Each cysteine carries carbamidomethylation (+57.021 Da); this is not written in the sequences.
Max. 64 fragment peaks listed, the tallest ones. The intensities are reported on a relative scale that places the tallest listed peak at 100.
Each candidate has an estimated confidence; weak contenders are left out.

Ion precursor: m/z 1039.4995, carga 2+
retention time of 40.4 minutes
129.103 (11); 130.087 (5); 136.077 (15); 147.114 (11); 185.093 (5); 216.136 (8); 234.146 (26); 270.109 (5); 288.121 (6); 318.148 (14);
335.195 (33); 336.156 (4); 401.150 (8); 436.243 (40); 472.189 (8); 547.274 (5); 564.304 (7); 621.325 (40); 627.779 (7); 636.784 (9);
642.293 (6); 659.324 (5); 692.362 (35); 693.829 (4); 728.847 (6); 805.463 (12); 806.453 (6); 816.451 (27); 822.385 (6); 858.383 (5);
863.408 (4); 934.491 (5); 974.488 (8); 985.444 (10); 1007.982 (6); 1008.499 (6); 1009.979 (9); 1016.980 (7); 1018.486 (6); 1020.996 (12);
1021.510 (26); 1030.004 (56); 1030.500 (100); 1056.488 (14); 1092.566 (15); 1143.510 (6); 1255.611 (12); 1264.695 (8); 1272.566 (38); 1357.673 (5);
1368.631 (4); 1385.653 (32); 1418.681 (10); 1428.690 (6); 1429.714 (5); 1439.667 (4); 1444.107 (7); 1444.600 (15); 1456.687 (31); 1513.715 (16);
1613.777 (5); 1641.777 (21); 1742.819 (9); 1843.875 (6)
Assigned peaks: 129.103 (y1-H2O), 130.087 (y1-NH3), 136.077 (imm. Y), 147.114 (y1), 216.136 (y2-H2O), 234.146 (y2), 270.109 (b3-H2O), 288.121 (b3), 335.195 (y3), 401.150 (b4-H2O), 436.243 (y4), 472.189 (b5-H2O), 547.274 (y5-NH3), 564.304 (y5), 621.325 (y6), 642.293 (b6-H2O), 692.362 (y7), 934.491 (y9), 1030.500 (p-H2O^2), 1092.566 (y11), 1368.631 (b12-H2O), 1418.681 (y13), 1439.667 (b13-H2O)
Possible identities:
1) EASMAK(ac)YYASEIAGQTTSK | 90%
Mods: acetylation on K6; Molecular formula: C89H140N22O33S; Theoretical neutral mass: 2076.9674 Da; Protein: Short/branched chain specific acyl-CoA dehydrogenase, mitochondrial (ACADSB, P45954); Stretches of unproven order: E1-S3, M4-K6, A9-S10, E11-I12

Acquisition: Sample source (organism): Homo sapiens. Protein digestion was performed with trypsin. Fragmentation method: HCD.